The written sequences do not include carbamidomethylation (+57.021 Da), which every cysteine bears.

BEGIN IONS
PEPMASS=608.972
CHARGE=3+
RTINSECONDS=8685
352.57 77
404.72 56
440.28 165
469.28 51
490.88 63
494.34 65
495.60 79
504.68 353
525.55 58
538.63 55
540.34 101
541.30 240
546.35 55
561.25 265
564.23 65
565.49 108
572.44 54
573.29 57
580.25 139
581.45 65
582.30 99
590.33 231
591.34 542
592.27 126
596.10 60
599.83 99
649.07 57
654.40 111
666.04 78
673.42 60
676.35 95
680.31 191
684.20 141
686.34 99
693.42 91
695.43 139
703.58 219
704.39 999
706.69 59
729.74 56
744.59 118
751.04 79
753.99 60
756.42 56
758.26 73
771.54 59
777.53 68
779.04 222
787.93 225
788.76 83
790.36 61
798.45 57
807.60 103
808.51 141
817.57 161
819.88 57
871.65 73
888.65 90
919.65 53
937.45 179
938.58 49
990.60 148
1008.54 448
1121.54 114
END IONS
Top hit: SYESDILEALYTDLGK[+8.0142] - firm
Modifications: a heavy SILAC label on K16
Matched intensity: 55%
Protein's organism: Staphylococcus aureus
Residues whose order the peaks leave open: S1-Y2, E3-S4, G15-K16
What each peak is: y(6) (704.39); b(9) (1008.54); b(9)^2+ (504.68); b(10)^2+ (561.25); y(5) (541.30); y(14)^2+ (787.93); y(14)-H2O^2+ (779.04); y(12)^2+ (680.31); b(8) (937.45); y(4) (440.28); y(7) (817.57); b(7) (808.51); b(6) (695.43); b(10) (1121.54); b(14)^2+ (807.60); y(6)-H2O (686.34); b(5) (582.30); b(12)^2+ (693.42); y(8) (888.65); b(13)^2+ (751.04); b(5)-H2O (564.23); b(7)-H2O (790.36); b(14)-H2O^2+ (798.45); b(8)^2+ (469.28); b(8) iso1 (938.58)

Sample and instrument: The sample was obtained from Staphylococcus aureus subsp. aureus str. Newman. Protein digestion was performed with trypsin. Fragmentation by CID. Low-resolution MS/MS; allow 0.5 m/z on fragment masses.